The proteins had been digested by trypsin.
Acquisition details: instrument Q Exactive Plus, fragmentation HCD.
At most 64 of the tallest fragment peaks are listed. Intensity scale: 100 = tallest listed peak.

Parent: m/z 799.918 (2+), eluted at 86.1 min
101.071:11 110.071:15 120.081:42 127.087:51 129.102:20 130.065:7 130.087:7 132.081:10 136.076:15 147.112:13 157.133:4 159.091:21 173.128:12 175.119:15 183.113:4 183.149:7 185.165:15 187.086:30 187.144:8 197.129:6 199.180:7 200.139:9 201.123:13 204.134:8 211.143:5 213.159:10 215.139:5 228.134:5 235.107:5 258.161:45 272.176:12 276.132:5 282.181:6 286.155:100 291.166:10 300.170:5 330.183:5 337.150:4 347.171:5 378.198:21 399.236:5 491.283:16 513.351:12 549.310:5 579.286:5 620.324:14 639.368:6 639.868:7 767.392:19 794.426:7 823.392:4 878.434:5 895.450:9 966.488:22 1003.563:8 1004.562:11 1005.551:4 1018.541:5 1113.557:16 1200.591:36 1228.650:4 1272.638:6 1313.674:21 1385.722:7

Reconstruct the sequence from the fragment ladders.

The 2+ precursor ion, m/z 799.918, has neutral mass 1597.821 Da.

The y series goes from the C-terminus, and its starting value is water plus a proton (19.018):
y1 147.112: +128.094 = K
y2 204.134: +57.022 = G
y3 291.166: +87.032 = S
y4 378.198: +87.032 = S
y5 491.283: +113.085 = L/I
y6 620.324: +129.041 = E
y7 767.392: +147.068 = F
y8 895.450: +128.058 = Q
y9 966.488: +71.038 = A
y10 1113.557: +147.069 = F
y11 1200.591: +87.034 = S
y12 1313.674: +113.083 = L/I
From the last y ion up to MH+: 285.15 = perhaps E + R, or V + W (order unknown)

b ions: N-terminus first, starting mass one proton (1.007):
b2 286.155: +285.148 = perhaps E + R, or V + W (order unknown)
b3 399.236: +113.081 = L/I

Combined: [285.148]LSFAQFELSSGK. These steps give only the mass of each gap. Mass does not tell L from I, so L stands for either.

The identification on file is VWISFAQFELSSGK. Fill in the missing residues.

285.148: VW, 285.148 by calculation
Calculated mass 1597.814 Da; observed 1597.821 Da.

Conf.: 0.99
Peak identities: 101.071 (Imm-Q), 120.081 (Imm-F), 129.102 (y1-H2O), 130.087 (y1-NH3), 147.112 (y1), 159.091 (Imm-W), 173.128 (internal-IS-CO), 183.113 (internal-IS-H2O), 201.123 (internal-IS), 204.134 (y2), 235.107 (internal-SF), 258.161 (a2), 272.176 (internal-WI-CO), 276.132 (internal-QF), 286.155 (b2), 291.166 (y3), 300.170 (internal-WI), 347.171 (internal-FAQ), 378.198 (y4), 399.236 (b3), 491.283 (y5), 620.324 (y6), 767.392 (y7), 895.450 (y8), 966.488 (y9), 1113.557 (y10), 1200.591 (y11), 1313.674 (y12)